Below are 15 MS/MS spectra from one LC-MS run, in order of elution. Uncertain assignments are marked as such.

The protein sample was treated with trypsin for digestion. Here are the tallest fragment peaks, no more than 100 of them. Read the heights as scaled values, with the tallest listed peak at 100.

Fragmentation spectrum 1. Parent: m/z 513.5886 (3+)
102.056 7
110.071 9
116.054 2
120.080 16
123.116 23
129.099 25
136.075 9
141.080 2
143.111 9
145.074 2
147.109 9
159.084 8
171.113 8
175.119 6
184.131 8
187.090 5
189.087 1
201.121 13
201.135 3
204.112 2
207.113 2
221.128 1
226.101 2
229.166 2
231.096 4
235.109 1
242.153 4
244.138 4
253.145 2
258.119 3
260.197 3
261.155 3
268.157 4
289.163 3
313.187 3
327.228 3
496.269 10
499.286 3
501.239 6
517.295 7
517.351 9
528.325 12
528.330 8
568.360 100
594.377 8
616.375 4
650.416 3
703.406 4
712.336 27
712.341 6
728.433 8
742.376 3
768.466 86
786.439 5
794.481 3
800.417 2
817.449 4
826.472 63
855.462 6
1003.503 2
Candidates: {"ASGAFTGENSVEQIK with an M+1 precursor": "90%"}
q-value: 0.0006
Peak annotations: imm. F (120.080) | y4 (517.295) | imm. E (102.056) | y7 (817.449) | y5 (616.375) | y6 (703.406) | y2 (260.197) | y4-H2O (499.286) | y7-NH3 (800.417) | y9 (1003.503)

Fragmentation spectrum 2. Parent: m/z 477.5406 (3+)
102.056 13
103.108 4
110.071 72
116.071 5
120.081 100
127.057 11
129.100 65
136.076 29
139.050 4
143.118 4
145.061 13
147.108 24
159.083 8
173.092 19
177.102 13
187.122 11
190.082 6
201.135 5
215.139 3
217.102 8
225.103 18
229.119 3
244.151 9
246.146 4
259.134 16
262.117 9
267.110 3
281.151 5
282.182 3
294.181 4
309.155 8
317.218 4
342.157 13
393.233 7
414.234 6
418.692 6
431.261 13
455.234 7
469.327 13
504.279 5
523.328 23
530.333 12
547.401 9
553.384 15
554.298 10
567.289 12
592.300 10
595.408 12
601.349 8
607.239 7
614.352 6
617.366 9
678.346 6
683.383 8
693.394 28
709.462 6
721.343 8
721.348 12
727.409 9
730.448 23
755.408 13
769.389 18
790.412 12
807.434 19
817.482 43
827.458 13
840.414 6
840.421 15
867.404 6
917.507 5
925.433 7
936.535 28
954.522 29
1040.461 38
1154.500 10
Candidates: {"GFHIHEFGDNSNG": "95%"}
Error: -0.8 ppm | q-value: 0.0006
Peak annotations: imm. F (120.081) | imm. H (110.071) | b9 (1040.461) | a2 (177.102) | imm. E (102.056) | b3 (342.157) | b10 (1154.500) | b5 (592.300) | b6 (721.343) | b8 (925.433) | y2 (190.082)

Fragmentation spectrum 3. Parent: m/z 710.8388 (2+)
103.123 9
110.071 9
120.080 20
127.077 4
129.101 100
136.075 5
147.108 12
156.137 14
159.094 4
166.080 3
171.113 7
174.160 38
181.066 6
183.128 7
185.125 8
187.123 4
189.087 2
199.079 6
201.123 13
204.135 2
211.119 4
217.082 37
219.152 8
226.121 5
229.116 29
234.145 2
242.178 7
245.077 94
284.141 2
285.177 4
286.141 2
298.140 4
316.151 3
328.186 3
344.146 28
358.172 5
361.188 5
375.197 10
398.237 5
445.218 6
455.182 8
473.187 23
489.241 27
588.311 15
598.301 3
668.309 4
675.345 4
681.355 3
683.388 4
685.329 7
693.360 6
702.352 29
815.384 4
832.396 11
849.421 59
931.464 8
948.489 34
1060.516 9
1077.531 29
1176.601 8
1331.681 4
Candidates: {"DEVEVFNVNNNK": "99%"}
Error: +0.0 ppm | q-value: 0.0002
Peak annotations: y1-H2O (129.101) | b2 (245.077) | y7 (849.421) | a2 (217.082) | y8 (948.489) | y9 (1077.531) | internal EV (229.116) | y6 (702.352) | b3 (344.146) | y4 (489.241) | b4 (473.187) | imm. F (120.080) | y5 (588.311) | internal EV-CO (201.123) | y7-NH3 (832.396) | y3 (375.197) | y10 (1176.601) | y8-NH3 (931.464) | b4-H2O (455.182) | y6-NH3 (685.329) | internal VFN (361.188) | y3-NH3 (358.172) | a3 (316.151) | internal VEV (328.186)

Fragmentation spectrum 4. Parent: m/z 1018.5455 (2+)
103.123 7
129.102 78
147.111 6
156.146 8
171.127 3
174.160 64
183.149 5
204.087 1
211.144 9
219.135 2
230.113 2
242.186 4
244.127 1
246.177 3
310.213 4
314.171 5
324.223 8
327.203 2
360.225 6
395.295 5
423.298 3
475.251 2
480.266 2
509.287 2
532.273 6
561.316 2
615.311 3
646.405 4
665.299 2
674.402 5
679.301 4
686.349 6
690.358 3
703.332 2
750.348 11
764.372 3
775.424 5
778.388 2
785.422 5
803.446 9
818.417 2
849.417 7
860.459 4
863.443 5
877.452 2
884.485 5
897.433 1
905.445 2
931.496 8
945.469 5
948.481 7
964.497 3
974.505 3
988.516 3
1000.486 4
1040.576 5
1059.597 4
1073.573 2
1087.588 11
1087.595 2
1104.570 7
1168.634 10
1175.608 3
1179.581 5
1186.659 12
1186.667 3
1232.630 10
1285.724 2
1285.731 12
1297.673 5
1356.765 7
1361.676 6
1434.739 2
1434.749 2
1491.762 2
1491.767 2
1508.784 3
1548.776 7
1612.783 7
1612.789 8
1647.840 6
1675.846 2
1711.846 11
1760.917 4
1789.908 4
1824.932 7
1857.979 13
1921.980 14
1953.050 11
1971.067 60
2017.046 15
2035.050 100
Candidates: {"LPLVGGHEGAGVVVAM(ox)GDNVK with an M+1 precursor": "90%"}
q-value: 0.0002
Peak annotations: y1-H2O (129.102) | y20 (1921.980) | y20-CH4SO (1857.979) | b13 (1186.659) | b12 (1087.588) | y7 (750.348) | y18 (1711.846) | y13 (1232.630) | b13-H2O (1168.634) | b2 (211.144) | b8 (803.446) | b3 (324.223) | b10 (931.496) | y19 (1824.932) | y9 (948.481) | y8 (849.417) | b15 (1356.765) | y17-CH4SO (1548.776) | y11 (1104.570) | y17 (1612.783) | y7-CH4SO (686.349) | y1 (147.111) | y5 (532.273) | y18-CH4SO (1647.840) | y3 (360.225) | y14 (1361.676) | b7 (674.402) | y14-CH4SO (1297.673) | b8-H2O (785.422) | y11-CH4SO (1040.576) | y9-CH4SO (884.485) | a2 (183.149) | y6 (679.301) | a7 (646.405) | internal PLV (310.213) | b19 (1789.908) | b9 (860.459) | a12 (1059.597) | y6-CH4SO (615.311) | b4 (423.298) | b11 (988.516) | y12 (1175.608) | y2 (246.177) | y15-CH4SO (1434.739) | internal LVGG (327.203) | b18 (1675.846) | y16-CH4SO (1491.762) | internal PLVGGH (561.316) | b14 (1285.724) | y16++ (778.388) | y4 (475.251)

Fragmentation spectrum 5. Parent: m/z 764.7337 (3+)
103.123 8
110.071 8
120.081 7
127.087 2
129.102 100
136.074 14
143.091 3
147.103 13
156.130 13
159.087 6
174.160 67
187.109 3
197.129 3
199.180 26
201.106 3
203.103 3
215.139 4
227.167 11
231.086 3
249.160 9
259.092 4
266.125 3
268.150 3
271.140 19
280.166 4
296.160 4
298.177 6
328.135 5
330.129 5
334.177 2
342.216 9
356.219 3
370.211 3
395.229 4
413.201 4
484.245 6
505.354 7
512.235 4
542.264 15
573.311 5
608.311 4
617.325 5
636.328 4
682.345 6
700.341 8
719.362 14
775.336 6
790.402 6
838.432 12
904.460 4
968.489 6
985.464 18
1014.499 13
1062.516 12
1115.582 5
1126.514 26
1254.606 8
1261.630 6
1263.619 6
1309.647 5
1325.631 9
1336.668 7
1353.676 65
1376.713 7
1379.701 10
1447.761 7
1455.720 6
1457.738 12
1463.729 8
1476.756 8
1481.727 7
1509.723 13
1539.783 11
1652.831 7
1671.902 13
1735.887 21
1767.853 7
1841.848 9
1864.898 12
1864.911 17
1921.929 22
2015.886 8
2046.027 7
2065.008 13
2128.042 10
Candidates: {"IIEEAPVTIAKPQTFTEM(ox)EK with an M+1 precursor": "65%", "IIEEAPVTIAKP(ox)QTFTEMEK with an M+1 precursor": "5%"}
Peak annotations, assuming the first: y1-H2O (129.102) | y9 (1126.514) | a2 (199.180) | y15 (1735.887) | y18 (2065.008) | y15-CH4SO (1671.902) | y9-CH4SO (1062.516) | y13 (1539.783) | b19-NH3 (2128.042) | y11 (1325.631) | y10 (1254.606) | imm. F (120.081) | y17++ (968.489) | b3 (356.219)

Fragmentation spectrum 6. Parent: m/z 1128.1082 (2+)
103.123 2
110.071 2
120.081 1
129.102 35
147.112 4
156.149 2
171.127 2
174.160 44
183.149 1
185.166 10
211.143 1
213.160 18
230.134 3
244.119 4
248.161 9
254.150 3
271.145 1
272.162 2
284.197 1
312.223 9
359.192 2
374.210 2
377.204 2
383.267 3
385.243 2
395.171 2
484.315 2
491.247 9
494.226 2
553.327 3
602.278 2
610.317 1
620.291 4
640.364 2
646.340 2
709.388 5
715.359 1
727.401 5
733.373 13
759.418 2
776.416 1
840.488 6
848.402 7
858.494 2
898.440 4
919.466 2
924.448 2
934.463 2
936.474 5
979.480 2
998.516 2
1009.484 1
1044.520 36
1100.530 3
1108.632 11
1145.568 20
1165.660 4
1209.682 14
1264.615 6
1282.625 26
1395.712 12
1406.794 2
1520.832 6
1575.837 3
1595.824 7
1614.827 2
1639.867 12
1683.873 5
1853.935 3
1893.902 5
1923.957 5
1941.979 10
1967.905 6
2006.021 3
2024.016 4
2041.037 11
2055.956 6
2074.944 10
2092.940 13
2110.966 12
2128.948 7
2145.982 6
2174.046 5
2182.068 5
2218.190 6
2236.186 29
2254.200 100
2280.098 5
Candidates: {"VLVATSSSLLHTPVDLENETK with an M+2 precursor": "99%"}
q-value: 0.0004
Peak annotations: y9 (1044.520) | y1-H2O (129.102) | y11 (1282.625) | y10 (1145.568) | b2 (213.160) | b12 (1209.682) | y6 (733.373) | y12 (1395.712) | b11 (1108.632) | y19 (2041.037) | y18 (1941.979) | a2 (185.166) | y4 (491.247) | y2 (248.161) | y7 (848.402) | y14 (1595.824) | b15 (1520.832) | y11-H2O (1264.615) | b9-H2O (840.488) | y18-H2O (1923.957) | b8-H2O (727.401) | y5 (620.291) | y1 (147.112) | y19-NH3 (2024.016) | b4 (383.267) | internal VAT-H2O (254.150) | internal LVAT (385.243) | b9 (858.494) | y3-H2O (359.192) | b7-H2O (640.364) | b5 (484.315) | y3 (377.204) | y5-H2O (602.278) | imm. H (110.071) | internal VAT (272.162) | y6-H2O (715.359) | internal LVA (284.197)

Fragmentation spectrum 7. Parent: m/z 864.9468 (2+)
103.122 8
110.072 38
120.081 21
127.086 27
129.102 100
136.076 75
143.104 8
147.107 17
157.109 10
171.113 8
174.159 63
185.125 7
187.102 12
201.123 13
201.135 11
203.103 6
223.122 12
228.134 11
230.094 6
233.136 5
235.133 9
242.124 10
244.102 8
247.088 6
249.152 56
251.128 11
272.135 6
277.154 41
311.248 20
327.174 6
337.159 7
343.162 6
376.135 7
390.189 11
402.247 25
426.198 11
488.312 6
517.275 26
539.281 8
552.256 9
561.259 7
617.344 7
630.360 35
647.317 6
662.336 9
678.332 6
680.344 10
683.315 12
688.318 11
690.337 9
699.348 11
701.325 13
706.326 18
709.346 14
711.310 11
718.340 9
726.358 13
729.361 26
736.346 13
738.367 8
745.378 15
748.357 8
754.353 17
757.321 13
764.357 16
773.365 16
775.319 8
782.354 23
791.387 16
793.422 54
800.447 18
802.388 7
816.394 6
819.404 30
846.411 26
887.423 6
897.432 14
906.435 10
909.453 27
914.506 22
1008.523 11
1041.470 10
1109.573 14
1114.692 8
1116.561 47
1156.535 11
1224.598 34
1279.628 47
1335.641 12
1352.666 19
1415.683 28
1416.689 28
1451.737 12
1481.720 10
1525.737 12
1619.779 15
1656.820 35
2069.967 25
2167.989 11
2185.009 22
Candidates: {"IYVQDTVYEEVLEK with an M+1 precursor": "99%"}
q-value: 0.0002
Peak annotations: y1-H2O (129.102) | imm. Y (136.076) | b2 (277.154) | y10 (1224.598) | y7 (909.453) | y6-NH3 (729.361) | y11 (1352.666) | y9 (1109.573) | y12++ (726.358) | y12 (1451.737) | y11-NH3 (1335.641) | y8 (1008.523) | y5 (617.344) | b7-NH3 (802.388) | y4 (488.312)

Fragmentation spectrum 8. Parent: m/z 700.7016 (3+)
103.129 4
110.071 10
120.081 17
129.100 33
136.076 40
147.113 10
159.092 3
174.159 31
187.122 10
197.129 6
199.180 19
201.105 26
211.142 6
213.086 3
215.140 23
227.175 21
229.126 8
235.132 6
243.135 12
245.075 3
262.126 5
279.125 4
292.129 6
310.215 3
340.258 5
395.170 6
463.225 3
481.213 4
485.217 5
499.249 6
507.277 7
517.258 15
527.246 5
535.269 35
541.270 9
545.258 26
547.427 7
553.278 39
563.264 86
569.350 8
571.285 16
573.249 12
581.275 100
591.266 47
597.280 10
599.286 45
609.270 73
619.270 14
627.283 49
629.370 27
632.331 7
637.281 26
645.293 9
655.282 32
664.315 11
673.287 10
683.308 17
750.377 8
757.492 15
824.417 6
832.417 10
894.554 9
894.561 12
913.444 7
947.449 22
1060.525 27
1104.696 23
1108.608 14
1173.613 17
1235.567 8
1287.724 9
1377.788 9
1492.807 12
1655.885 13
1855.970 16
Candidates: {"ELAEYDSGEPLHSLVILGR with an M+2 precursor": "45%"}
Peak annotations: imm. Y (136.076) | a2 (215.140) | y10 (1104.696) | y17 (1855.970) | y7 (757.492) | y15 (1655.885) | b2 (243.135) | y14 (1492.807) | imm. H (110.071) | y8 (894.554) | y13 (1377.788)

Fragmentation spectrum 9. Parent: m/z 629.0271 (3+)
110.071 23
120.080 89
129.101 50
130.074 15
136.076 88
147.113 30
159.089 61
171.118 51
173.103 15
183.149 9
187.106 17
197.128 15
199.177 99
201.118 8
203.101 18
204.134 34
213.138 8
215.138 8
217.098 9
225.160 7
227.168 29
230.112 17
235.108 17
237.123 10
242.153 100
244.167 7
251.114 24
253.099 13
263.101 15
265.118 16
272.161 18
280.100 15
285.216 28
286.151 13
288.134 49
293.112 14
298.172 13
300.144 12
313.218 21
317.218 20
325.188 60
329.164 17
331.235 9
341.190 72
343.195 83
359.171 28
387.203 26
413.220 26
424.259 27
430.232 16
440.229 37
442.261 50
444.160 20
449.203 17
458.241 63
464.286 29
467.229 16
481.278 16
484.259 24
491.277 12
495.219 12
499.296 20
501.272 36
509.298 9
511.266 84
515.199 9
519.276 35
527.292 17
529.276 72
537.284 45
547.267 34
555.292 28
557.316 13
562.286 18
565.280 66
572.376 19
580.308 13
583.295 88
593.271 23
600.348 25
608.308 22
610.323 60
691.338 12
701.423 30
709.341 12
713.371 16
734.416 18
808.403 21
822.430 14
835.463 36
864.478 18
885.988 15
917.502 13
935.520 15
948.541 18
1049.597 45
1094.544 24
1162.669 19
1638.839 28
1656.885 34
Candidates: {"IIELDHLTITGNVFLGK with an M+2 precursor": "99%"}
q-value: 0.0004
Peak annotations: a2 (199.177) | imm. F (120.080) | y1-H2O (129.101) | y10 (1049.597) | y8 (835.463) | y15 (1656.885) | y2 (204.134) | y1 (147.113) | y4 (464.286) | imm. H (110.071) | y3 (317.218) | y11 (1162.669) | y9 (948.541) | y7 (734.416) | y2-NH3 (187.106) | b8 (935.520) | b8-H2O (917.502)

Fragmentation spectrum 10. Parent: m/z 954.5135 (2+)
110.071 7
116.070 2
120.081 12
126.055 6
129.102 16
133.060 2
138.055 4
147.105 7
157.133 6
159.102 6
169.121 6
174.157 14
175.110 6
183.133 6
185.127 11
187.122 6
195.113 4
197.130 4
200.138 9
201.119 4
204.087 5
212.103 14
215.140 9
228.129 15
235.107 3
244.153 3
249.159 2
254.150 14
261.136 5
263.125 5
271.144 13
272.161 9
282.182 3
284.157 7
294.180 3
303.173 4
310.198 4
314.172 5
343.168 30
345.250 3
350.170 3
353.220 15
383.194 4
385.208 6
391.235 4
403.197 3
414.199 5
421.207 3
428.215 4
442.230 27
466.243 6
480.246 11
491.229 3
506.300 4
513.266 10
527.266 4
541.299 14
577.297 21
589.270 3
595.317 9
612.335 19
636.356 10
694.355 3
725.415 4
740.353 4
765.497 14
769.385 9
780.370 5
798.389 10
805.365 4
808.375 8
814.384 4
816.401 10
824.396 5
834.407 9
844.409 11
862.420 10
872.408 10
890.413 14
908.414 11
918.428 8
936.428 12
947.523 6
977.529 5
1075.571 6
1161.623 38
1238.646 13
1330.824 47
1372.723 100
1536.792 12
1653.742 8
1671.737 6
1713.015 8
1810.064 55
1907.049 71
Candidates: {"ALSVYPNPSDLLGIYQR with an M+2 precursor": "99%"}
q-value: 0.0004
Peak annotations: y12 (1372.723) | y10 (1161.623) | b4-H2O (353.220) | b3-H2O (254.150) | b2 (185.127) | y5 (636.356) | b3 (272.161) | y3 (466.243) | a2 (157.133) | y8 (977.529) | y2 (303.173) | internal SVY (350.170)

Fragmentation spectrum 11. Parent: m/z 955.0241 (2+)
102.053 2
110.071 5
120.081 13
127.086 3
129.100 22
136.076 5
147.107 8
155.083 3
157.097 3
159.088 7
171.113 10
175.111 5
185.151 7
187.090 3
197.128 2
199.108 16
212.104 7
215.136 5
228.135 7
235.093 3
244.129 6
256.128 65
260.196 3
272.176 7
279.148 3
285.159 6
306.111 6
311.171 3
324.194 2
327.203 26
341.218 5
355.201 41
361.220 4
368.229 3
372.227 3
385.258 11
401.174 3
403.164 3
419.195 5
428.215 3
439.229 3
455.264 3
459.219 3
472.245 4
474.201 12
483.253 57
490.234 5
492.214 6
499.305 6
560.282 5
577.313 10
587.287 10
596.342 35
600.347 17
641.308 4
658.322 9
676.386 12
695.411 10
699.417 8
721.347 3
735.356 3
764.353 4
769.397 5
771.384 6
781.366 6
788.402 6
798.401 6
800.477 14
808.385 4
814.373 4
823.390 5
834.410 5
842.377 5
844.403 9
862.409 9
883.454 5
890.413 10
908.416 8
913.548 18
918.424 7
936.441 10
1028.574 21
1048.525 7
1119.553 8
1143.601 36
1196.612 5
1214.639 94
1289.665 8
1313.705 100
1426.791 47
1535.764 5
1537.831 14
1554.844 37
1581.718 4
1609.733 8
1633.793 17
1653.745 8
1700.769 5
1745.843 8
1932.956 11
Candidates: {"(+26)-TAGVQIVADDLTVTNPLR": "90%"}
Error: +1.1 ppm | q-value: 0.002
Peak annotations: y12 (1313.705) | y11 (1214.639) | b3 (256.128) | b5 (483.253) | y13 (1426.791) | b4 (355.201) | y14 (1554.844) | y10 (1143.601) | b6 (596.342) | a4 (327.203) | y9 (1028.574) | y8 (913.548) | y5 (600.347) | b2 (199.108) | y14-NH3 (1537.831) | y3 (385.258) | a2 (171.113) | b7 (695.411) | y6 (699.417) | internal NP (212.104) | a3 (228.135) | y4 (499.305) | internal VQI (341.218) | a5 (455.264) | internal GV (157.097) | y3-NH3 (368.229)

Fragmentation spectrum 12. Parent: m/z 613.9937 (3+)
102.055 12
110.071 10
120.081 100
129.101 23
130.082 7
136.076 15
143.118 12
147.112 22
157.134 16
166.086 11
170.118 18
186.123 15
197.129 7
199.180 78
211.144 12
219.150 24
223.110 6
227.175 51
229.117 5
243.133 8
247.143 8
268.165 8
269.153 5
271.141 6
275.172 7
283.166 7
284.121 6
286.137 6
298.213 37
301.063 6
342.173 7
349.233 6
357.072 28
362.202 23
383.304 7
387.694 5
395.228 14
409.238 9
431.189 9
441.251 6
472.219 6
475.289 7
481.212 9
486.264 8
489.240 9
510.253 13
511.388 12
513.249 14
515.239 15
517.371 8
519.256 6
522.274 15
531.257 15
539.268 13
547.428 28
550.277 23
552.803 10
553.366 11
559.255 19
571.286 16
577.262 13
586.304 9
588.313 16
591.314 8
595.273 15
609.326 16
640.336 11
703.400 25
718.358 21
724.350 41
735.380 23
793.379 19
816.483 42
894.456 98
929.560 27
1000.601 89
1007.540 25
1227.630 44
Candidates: {"FVNVGAFPIGIDVDTFK with an M+1 precursor": "99%"}
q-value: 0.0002
Peak annotations: imm. F (120.081) | y8 (894.456) | y6 (724.350) | y9 (1007.540) | a2 (219.150) | y1-H2O (129.101) | b7 (735.380) | y1 (147.112) | b7-NH3 (718.358) | b6 (588.313) | y5 (609.326) | b6-NH3 (571.286) | y3 (395.228) | y4 (510.253) | y10++ (552.803) | b2 (247.143) | internal PIG (268.165) | y5-H2O (591.314) | internal GID (286.137) | internal NVG (271.141)

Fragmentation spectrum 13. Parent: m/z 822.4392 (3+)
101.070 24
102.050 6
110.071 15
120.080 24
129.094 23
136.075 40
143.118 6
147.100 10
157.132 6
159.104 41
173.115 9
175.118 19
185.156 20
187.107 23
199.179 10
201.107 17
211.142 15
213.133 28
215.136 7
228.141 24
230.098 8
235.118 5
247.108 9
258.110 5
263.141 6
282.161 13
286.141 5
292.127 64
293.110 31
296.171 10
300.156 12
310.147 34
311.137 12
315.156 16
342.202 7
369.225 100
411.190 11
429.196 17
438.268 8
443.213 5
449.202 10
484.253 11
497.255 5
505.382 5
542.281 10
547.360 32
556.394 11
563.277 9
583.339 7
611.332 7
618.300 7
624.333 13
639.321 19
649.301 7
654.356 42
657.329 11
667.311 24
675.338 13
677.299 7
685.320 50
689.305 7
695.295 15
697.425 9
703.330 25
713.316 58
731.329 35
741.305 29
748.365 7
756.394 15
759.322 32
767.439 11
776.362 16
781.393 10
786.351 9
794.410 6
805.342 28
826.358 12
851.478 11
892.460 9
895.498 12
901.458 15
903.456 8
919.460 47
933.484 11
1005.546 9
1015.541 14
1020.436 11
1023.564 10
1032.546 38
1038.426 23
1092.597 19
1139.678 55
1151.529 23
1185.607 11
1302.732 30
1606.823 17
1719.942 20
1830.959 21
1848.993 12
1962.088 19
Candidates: {"EAVELPLVQADLYQQIGIDPPR with an M+1 precursor": "90%", "EAVELPLVQ(deam)ADLYQQIGIDPPR": "5%"}
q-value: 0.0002
Peak annotations, assuming the first: y3 (369.225) | y6 (654.356) | imm. Y (136.075) | imm. Q (101.070) | y1 (175.118) | b4 (429.196) | b3 (300.156) | y8 (895.498) | b4-H2O (411.190) | y4 (484.253) | b8 (851.478) | y7 (767.439) | b5 (542.281) | y9 (1023.564) | y9-H2O (1005.546)

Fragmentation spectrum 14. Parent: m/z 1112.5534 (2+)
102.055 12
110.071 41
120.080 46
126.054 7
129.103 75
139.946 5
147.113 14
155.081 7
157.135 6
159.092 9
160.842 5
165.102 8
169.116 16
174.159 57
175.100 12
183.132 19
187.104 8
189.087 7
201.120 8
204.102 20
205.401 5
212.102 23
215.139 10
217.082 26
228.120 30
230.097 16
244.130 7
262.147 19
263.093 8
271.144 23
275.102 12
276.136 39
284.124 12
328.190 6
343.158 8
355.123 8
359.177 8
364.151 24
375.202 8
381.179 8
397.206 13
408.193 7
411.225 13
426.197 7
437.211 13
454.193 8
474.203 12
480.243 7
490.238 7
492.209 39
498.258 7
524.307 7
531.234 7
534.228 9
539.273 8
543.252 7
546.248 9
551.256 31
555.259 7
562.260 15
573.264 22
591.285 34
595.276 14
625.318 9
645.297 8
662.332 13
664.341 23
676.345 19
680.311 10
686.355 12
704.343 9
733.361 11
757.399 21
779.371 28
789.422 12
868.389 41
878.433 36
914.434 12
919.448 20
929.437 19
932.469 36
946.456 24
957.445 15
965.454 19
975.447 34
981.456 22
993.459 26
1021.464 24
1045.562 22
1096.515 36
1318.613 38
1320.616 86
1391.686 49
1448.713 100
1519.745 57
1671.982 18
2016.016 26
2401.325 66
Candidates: {"SEFQVLAGPVVDISWDFEGK with an M+1 precursor": "99%"}
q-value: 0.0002
Peak annotations: y13 (1448.713) | y1-H2O (129.103) | y14 (1519.745) | y12 (1391.686) | imm. F (120.080) | y7 (868.389) | b4 (492.209) | y9 (1096.515) | b5 (591.285) | b2 (217.082) | b3 (364.151) | y8 (981.456) | b5-H2O (573.264) | b7-H2O (757.399) | y5 (595.276) | y1 (147.113) | internal PVVD (411.225) | imm. E (102.055) | b4-H2O (474.203) | b6-H2O (686.355) | imm. W (159.092) | internal FQV (375.202) | y2-NH3 (187.104) | y4 (480.243) | internal PVVDI (524.307) | a2 (189.087) | internal VDI (328.190)

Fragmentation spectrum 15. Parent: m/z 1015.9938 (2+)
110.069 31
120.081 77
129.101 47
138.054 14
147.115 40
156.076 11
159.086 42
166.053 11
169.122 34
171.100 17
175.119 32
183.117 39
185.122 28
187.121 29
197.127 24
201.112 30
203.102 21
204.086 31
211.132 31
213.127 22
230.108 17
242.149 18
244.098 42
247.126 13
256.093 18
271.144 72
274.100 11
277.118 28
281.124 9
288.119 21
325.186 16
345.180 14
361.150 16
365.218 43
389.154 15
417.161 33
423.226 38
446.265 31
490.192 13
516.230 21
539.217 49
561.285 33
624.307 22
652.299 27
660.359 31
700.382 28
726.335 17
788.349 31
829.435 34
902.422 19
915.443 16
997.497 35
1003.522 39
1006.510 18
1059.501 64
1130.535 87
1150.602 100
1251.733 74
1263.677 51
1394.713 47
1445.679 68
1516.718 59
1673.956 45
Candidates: {"ENYTQMIFETIVDGEIK with an M+1 precursor": "99%"}
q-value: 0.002
Peak annotations: y10 (1150.602) | imm. F (120.081) | y11 (1263.677) | y1-H2O (129.101) | y12 (1394.713) | y1 (147.115) | y9 (1003.522) | y5 (561.285) | y4 (446.265) | y6 (660.359) | b4-H2O (490.192)